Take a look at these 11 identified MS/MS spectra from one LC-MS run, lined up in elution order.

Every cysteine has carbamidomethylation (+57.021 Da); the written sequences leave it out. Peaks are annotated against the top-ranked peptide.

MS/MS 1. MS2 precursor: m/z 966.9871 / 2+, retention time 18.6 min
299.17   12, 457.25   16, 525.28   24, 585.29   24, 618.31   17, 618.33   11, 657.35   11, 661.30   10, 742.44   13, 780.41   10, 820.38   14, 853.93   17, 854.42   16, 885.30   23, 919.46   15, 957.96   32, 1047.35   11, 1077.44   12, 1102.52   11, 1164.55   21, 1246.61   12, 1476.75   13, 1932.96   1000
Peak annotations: 618.33 (y6), 820.38 (y8 +SD), 1164.55 (y11 +KDT), 1476.75 (y14 +QAL), 299.17 (b3 +NLA), 457.25 (b5 +AS), 585.29 (b6 +Q), 1932.96 (parent)
Interpretation: NLAASQALKDTSDGTSPTR, fairly confident
Bond coverage: 6 of 18
Taxon: Chlamydomonas reinhardtii

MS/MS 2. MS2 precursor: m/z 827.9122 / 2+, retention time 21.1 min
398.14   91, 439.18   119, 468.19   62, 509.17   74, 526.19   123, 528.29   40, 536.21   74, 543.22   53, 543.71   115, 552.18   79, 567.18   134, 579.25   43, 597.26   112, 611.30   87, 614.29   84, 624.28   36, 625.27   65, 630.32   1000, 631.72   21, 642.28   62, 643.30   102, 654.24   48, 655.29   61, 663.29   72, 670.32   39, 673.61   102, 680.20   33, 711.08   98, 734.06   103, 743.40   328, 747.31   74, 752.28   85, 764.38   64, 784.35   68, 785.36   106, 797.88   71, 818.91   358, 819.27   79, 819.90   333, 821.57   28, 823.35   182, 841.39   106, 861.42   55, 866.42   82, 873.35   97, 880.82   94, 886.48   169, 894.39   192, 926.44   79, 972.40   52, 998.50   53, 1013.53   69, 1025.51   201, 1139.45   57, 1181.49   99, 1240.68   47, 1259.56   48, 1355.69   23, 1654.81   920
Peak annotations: 630.32 (y5), 743.40 (y6 +L), 1013.53 (y9 +QAA), 1240.68 (y12 +AGV), 1355.69 (y13 +D), 543.22 (b7), 642.28 (b8 +V), 841.39 (b10 +QA), 1025.51 (b12 +AL), 398.14 (b5-NH3), 468.19 (b6-H2O), 526.19 (b7-NH3), 624.28 (b8-H2O), 625.27 (b8-NH3), 823.35 (b10-H2O), 894.39 (b11-H2O), 614.29 (a8), 818.91 (parent-H2O²⁺)
Interpretation: QGGGDAGVQAALPQETR, fairly confident
Bond coverage: 7 of 16
Taxon: Chlamydomonas reinhardtii

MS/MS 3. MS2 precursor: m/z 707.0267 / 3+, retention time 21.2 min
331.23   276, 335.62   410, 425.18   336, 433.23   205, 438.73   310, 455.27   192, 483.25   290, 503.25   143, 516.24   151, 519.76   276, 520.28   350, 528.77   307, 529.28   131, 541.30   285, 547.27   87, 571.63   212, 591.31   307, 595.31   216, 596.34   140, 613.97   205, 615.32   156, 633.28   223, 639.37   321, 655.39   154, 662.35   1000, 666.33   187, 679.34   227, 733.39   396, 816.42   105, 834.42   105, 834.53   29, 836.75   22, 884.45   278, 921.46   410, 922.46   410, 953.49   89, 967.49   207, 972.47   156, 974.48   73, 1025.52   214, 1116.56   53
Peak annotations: 433.23 (y5), 520.28 (y6 +S), 591.31 (y7 +A), 662.35 (y8 +A), 733.39 (y9 +A), 834.42 (y10 +T), 921.46 (y11 +S), 483.25 (b6), 596.34 (b7 +I), 503.25 (y6-NH3), 816.42 (y10-H2O), 974.48 (y12-H2O), 1116.56 (y14-H2O), 666.33 (y16-H2O²⁺), 967.49 (b11-H2O), 922.46 (y11 iso1)
Interpretation: AATPAAISSSQAAASTAAASGSAAK, fairly confident
Bond coverage: 9 of 24
Taxon: Chlamydomonas reinhardtii

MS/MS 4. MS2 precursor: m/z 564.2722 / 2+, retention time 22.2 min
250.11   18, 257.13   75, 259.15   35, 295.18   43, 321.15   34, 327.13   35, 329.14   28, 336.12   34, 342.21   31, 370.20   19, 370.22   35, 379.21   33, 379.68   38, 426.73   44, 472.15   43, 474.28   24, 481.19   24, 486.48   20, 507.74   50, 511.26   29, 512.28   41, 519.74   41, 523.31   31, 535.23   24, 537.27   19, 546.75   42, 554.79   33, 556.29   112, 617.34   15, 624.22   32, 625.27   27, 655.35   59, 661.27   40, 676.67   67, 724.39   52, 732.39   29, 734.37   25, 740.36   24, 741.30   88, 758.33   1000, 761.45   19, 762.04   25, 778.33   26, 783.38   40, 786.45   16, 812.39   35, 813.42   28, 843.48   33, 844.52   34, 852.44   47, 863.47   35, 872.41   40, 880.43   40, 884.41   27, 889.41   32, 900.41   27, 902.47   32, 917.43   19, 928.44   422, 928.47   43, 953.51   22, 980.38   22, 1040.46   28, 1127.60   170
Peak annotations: 661.27 (y4), 758.33 (y5 +P), 928.44 (y7 +GL), 257.13 (b3 +AQG), 370.20 (b4 +L), 321.15 (y2-NH3), 481.19 (y3-NH3), 741.30 (y5-NH3), 342.21 (a4)
Interpretation: AQGLPYCYR, confident
Bond coverage: 4 of 8
Taxon: Chlamydomonas reinhardtii

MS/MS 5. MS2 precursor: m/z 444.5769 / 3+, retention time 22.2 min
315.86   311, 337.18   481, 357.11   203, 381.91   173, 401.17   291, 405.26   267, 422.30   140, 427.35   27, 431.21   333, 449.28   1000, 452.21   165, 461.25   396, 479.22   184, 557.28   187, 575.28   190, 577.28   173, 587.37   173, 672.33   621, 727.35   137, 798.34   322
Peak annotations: 575.28 (y5), 672.33 (y6 +P), 449.28 (b4), 557.28 (y5-H2O), 401.17 (internal-DVEG)
Interpretation: HIVVPNPDVEGR, fairly confident
Bond coverage: 3 of 11
Taxon: Chlamydomonas reinhardtii

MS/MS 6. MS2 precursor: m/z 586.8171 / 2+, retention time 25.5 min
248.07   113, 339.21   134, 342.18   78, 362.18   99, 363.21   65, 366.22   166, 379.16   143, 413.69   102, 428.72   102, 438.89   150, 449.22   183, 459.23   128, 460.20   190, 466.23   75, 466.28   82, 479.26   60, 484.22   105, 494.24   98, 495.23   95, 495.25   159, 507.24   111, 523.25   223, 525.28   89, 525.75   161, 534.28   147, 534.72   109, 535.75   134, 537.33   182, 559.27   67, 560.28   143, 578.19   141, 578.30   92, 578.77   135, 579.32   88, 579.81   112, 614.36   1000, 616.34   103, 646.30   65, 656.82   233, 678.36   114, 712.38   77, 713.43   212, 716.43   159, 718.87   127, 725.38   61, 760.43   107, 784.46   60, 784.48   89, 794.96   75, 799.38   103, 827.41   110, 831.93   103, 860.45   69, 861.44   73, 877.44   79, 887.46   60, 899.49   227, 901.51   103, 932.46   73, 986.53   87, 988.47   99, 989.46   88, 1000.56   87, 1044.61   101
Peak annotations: 614.36 (y6), 713.43 (y7 +V), 784.46 (y8 +A), 899.49 (y9 +D), 460.20 (b5), 559.27 (b6 +V), 578.30 (parent-NH3²⁺)
Interpretation: SSVDAVPALSAR, fairly confident
Bond coverage: 4 of 11
Taxon: Chlamydomonas reinhardtii

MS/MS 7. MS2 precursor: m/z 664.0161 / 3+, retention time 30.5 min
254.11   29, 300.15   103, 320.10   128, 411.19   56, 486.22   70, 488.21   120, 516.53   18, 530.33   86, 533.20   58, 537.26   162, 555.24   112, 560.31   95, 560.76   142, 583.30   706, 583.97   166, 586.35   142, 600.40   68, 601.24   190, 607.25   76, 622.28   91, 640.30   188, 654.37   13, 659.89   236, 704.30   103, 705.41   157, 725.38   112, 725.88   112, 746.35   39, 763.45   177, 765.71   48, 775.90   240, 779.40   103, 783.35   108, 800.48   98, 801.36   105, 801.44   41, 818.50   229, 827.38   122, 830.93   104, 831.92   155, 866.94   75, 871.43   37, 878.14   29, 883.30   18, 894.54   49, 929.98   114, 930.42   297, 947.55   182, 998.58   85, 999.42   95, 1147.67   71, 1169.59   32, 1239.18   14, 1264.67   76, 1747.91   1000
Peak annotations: 818.50 (y7), 947.55 (y8 +E), 1147.67 (y10 +SL), 1747.91 (y16), 583.30 (y16³⁺), 930.42 (b9), 929.98 (y17-H2O²⁺), 486.22 (internal-PTTAD)
Interpretation: LEPTTADDSLELTSKIEK, fairly confident
Bond coverage: 5 of 17
Taxon: Chlamydomonas reinhardtii

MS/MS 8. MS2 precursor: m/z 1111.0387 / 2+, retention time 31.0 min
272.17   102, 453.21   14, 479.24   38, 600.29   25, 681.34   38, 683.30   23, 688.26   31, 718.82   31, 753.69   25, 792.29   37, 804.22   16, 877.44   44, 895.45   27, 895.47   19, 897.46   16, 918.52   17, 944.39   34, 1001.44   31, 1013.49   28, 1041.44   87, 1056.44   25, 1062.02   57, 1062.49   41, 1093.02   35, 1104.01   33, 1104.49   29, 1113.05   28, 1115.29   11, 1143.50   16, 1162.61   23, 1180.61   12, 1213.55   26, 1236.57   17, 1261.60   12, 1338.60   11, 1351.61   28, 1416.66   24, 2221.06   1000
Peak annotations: 272.17 (y2 +PR), 944.39 (y8), 1041.44 (y9 +P), 895.45 (b9), 1180.61 (b12 +IAT), 877.44 (b9-H2O), 1162.61 (b12-H2O), 2221.06 (parent)
Interpretation: VPNPSTADIIATPSEEDPDPR, fairly confident
Bond coverage: 4 of 20
Taxon: Chlamydomonas reinhardtii

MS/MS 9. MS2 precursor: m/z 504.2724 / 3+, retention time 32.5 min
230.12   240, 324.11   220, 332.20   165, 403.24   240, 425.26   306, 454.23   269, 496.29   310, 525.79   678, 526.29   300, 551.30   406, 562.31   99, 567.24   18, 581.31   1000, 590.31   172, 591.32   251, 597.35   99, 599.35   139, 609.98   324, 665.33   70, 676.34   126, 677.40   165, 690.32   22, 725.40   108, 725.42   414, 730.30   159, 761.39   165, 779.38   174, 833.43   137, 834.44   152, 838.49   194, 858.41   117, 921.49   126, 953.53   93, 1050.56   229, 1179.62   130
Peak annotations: 425.26 (y3 +HLR), 496.29 (y4 +A), 597.35 (y5 +T), 725.40 (y6 +Q), 838.49 (y7 +L), 953.53 (y8 +D), 1050.56 (y9 +P), 525.79 (y9²⁺), 1179.62 (y10 +E), 590.31 (y10²⁺), 332.20 (b3 +AFI), 581.31 (y10-H2O²⁺), 230.12 (internal-QT), 454.23 (internal-PDLQ)
Interpretation: AFIEPDLQTAHLR, confident
Bond coverage: 8 of 12
Taxon: Chlamydomonas reinhardtii

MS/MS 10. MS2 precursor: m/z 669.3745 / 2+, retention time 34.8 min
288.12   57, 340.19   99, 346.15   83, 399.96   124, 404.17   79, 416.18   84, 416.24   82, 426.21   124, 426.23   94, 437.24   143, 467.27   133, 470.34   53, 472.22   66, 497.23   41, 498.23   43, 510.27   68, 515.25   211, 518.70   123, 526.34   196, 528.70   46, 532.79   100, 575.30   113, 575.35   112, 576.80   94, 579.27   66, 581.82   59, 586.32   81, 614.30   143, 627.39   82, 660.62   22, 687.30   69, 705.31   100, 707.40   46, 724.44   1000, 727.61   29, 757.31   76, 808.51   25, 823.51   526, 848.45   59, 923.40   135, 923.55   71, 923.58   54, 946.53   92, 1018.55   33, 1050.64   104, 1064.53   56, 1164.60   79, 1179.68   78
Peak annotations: 627.39 (y5), 724.44 (y6 +P), 823.51 (y7 +V), 1050.64 (y9 +QV), 1179.68 (y10 +E), 288.12 (b3 +ASE), 416.18 (b4 +Q), 515.25 (b5 +V), 707.40 (y6-NH3), 497.23 (b5-H2O), 498.23 (b5-NH3), 437.24 (internal-PPEI)
Interpretation: ASEQVVPPEILR, confident
Bond coverage: 6 of 11
Taxon: Chlamydomonas reinhardtii

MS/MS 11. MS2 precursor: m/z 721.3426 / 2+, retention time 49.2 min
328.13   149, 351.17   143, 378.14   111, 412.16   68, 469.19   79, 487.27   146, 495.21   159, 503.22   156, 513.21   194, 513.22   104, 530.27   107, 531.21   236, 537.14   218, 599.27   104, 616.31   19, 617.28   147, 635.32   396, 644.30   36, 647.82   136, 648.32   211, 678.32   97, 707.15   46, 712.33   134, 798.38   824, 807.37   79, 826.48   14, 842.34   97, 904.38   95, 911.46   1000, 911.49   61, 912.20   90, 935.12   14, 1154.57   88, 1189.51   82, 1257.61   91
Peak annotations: 635.32 (y5), 798.38 (y6 +Y), 911.46 (y7 +L), 1154.57 (y9 +GW), 531.21 (b5), 644.30 (b6 +L), 807.37 (b7 +Y), 647.82 (y11-H2O²⁺), 513.21 (b5-H2O), 904.38 (b8-H2O), 503.22 (a5), 712.33 (parent-H2O²⁺), 648.32 (y11-H2O²⁺ iso1)
Interpretation: EGTGWLYDIMTR, fairly confident
Bond coverage: 4 of 11

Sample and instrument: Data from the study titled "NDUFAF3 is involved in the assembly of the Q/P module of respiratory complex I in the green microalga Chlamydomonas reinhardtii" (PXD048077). Sample from Chlamydomonas reinhardtii. Recorded for this sample: material: purified mitochondria; extract: immunoprecipitation eluate. Proteins were subjected to digestion with trypsin. What were the spectra measured on? Q Exactive.